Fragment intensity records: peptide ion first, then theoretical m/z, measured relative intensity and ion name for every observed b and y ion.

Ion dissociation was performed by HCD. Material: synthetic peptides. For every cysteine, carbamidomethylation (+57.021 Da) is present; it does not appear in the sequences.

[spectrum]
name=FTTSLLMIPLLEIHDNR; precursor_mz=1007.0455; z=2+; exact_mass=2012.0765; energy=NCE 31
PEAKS
* 175.1190:9 (y1)
* 249.1234:28 (b2)
* 289.1619:98 (y2)
* 350.1711:3 (b3)
* 404.1888:24 (y3)
* 437.2031:20 (b4)
* 505.2749:18 (y8++)
* 541.2477:49 (y4)
* 550.2871:40 (b5)
* 553.8013:28 (y9++)
* 610.3433:14 (y10++)
* 654.3318:48 (y5)
* 663.3712:62 (b6)
* 732.4056:15 (y12++)
* 783.3744:44 (y6)
* 794.4117:54 (b7)
* 896.4584:31 (y7)
* 907.4957:17 (b8)
* 1009.5425:21 (y8)
* 1106.5953:999 (y9)
* 1219.6793:194 (y10)
* 1350.7198:211 (y11)
* 1463.8040:117 (y12)
* 1576.8879:15 (y13)

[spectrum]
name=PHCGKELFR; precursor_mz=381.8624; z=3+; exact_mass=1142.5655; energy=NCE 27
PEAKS
* 175.1190:346 (y1)
* 235.1190:325 (b2)
* 290.6367:57 (b5++)
* 322.1874:316 (y2)
* 355.1580:67 (b6++)
* 375.2189:29 (y6++)
* 395.1496:41 (b3)
* 411.7000:29 (b7++)
* 435.2714:766 (y3)
* 452.1711:65 (b4)
* 455.2342:494 (y7++)
* 523.7637:999 (y8++)
* 564.3140:411 (y4)
* 692.4090:39 (y5)
* 749.4304:211 (y6)
* 909.4611:179 (y7)
* 969.4611:20 (b8)

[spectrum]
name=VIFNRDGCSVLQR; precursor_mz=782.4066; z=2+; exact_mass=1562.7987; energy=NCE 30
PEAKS
* 175.1190:999 (y1)
* 213.1598:339 (b2)
* 303.1775:99 (y2)
* 676.3304:91 (y11++)
* 745.3992:738 (b6)
* 819.4141:820 (y7)
* 934.4411:357 (y8)
* 1148.5518:270 (b10)
* 1261.6357:239 (b11)
* 1389.6943:266 (b12)

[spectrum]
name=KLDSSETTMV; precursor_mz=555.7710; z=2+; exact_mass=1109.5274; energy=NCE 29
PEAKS
* 118.0863:559 (y1)
* 242.1863:27 (b2)
* 249.1267:530 (y2)
* 357.2133:45 (b3)
* 381.1874:19 (b7++)
* 431.7113:19 (b8++)
* 451.2221:14 (y4)
* 531.2773:47 (b5)
* 660.3199:139 (b6)
* 761.3676:192 (b7)
* 862.4153:999 (b8)
* 993.4557:385 (b9)

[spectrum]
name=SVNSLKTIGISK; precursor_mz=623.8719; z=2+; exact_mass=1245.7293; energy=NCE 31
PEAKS
* 147.1128:935 (y1)
* 187.1077:504 (b2)
* 234.1448:948 (y2)
* 301.1506:220 (b3)
* 347.2289:64 (y3)
* 388.1827:250 (b4)
* 404.2504:321 (y4)
* 422.2504:65 (b8++)
* 473.8002:113 (y9++)
* 501.2667:102 (b5)
* 517.3344:140 (y5)
* 530.8217:999 (y10++)
* 550.8192:34 (b11++)
* 580.3559:227 (y11++)
* 618.3821:521 (y6)
* 629.3617:41 (b6)
* 730.4094:114 (b7)
* 746.4771:669 (y7)
* 843.4935:115 (b8)
* 859.5612:198 (y8)
* 900.5149:207 (b9)
* 946.5931:336 (y9)
* 1013.5990:149 (b10)
* 1060.6361:642 (y10)

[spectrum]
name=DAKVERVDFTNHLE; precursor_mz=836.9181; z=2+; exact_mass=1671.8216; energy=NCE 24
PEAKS
* 148.0604:50 (y1)
* 261.1445:47 (y2)
* 398.2034:100 (y3)
* 512.2463:33 (y4)
* 613.2940:48 (y5)
* 706.8495:686 (b12++)
* 760.3624:100 (y6)
* 763.3915:999 (b13++)
* 779.4046:200 (y13++)
* 798.4468:32 (b7)
* 913.4738:122 (b8)
* 1060.5422:50 (b9)
* 1275.6328:75 (b11)

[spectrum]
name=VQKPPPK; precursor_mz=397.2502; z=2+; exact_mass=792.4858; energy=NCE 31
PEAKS
* 147.1128:961 (y1)
* 228.1343:353 (b2)
* 244.1656:595 (y2)
* 341.2183:492 (y3)
* 438.2711:999 (y4)
* 566.3661:527 (y5)

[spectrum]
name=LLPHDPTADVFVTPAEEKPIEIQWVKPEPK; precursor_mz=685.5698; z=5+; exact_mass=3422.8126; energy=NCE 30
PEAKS
* 147.1128:72 (y1)
* 187.1077:73 (y3++)
* 227.1754:23 (b2)
* 244.1656:511 (y2)
* 337.1870:15 (b6++)
* 373.2082:18 (y3)
* 442.2554:36 (y7++)
* 470.2609:233 (y4)
* 480.7429:159 (b9++)
* 488.6134:24 (y12+++)
* 506.2847:46 (y8++)
* 530.2771:90 (b10++)
* 562.8268:59 (y9++)
* 598.3559:168 (y5)
* 603.8113:39 (b11++)
* 617.3401:16 (y15+++)
* 627.3481:35 (y10++)
* 641.0192:45 (y16+++)
* 653.3455:18 (b12++)
* 654.3387:21 (b18+++)
* 673.3668:999 (b6)
* 673.3701:999 (y17+++)
* 686.6896:30 (b19+++)
* 697.4243:122 (y6)
* 703.8694:25 (b13++)
* 707.0527:486 (y18+++)
* 732.4165:125 (y12++)
* 740.0754:52 (y19+++)
* 789.0983:47 (y20+++)
* 796.4639:58 (y13++)
* 860.9852:78 (y14++)
* 883.5036:162 (y7)
* 925.5065:48 (y15++)
* 960.4785:308 (b9)
* 961.0251:92 (y16++)
* 1009.5515:511 (y17++)
* 1011.5622:94 (y8)
* 1059.5470:246 (b10)
* 1060.0753:156 (y18++)
* 1109.6095:60 (y19++)
* 1206.6154:71 (b11)
* 1463.8257:98 (y12)

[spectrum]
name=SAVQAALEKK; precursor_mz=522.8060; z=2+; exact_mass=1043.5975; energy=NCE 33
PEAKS
* 147.1128:196 (y1)
* 159.0764:592 (b2)
* 258.1448:366 (b3)
* 275.2078:367 (y2)
* 330.2080:7 (y6++)
* 386.2034:40 (b4)
* 394.2372:142 (y7++)
* 404.2504:118 (y3)
* 443.7715:615 (y8++)
* 457.2405:71 (b5)
* 479.2900:132 (y9++)
* 517.3344:162 (y4)
* 528.2776:56 (b6)
* 588.3715:399 (y5)
* 641.3617:59 (b7)
* 659.4086:999 (y6)
* 787.4672:817 (y7)
* 886.5356:372 (y8)
* 957.5728:10 (y9)

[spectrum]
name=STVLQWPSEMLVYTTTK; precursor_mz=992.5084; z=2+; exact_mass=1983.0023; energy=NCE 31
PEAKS
* 189.0870:61 (b2)
* 288.1554:406 (b3)
* 401.2395:189 (b4)
* 450.2558:134 (y4)
* 529.2980:58 (b5)
* 613.3192:350 (y5)
* 635.3234:48 (y11++)
* 712.3876:183 (y6)
* 715.3774:63 (b6)
* 728.3630:56 (y12++)
* 1172.5868:67 (y10)
* 1269.6395:999 (y11)
* 1455.7189:379 (y12)

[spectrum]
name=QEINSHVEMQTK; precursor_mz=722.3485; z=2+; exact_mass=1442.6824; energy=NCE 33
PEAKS
* 147.1128:543 (y1)
* 248.1605:988 (y2)
* 258.1085:999 (b2)
* 371.1925:271 (b3)
* 376.2191:235 (y3)
* 436.7184:206 (y7++)
* 480.2344:246 (y8++)
* 507.2596:619 (y4)
* 534.7426:40 (b9++)
* 537.2559:340 (y9++)
* 572.2675:66 (b5)
* 593.7979:482 (y10++)
* 598.7719:46 (b10++)
* 636.3021:895 (y5)
* 658.3192:192 (y11++)
* 709.3264:154 (b6)
* 735.3705:819 (y6)
* 808.3948:137 (b7)
* 872.4294:569 (y7)
* 937.4374:120 (b8)
* 959.4615:500 (y8)
* 1068.4779:217 (b9)
* 1073.5044:711 (y9)
* 1186.5885:561 (y10)
* 1196.5365:98 (b10)
* 1297.5841:58 (b11)
* 1315.6311:90 (y11)

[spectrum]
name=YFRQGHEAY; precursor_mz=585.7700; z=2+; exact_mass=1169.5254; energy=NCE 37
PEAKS
* 182.0812:321 (y1)
* 253.1183:88 (y2)
* 260.1135:2 (y4++)
* 311.1390:33 (b2)
* 382.1609:4 (y3)
* 395.1932:999 (b6++)
* 430.7041:5 (y7++)
* 459.7145:625 (b7++)
* 467.2401:116 (b3)
* 495.2330:199 (b8++)
* 504.2383:43 (y8++)
* 519.2198:19 (y4)
* 576.2413:6 (y5)
* 595.2987:51 (b4)
* 652.3202:244 (b5)
* 704.2998:4 (y6)
* 789.3791:348 (b6)
* 860.4009:72 (y7)
* 918.4217:69 (b7)
* 989.4588:14 (b8)
* 1007.4694:67 (y8)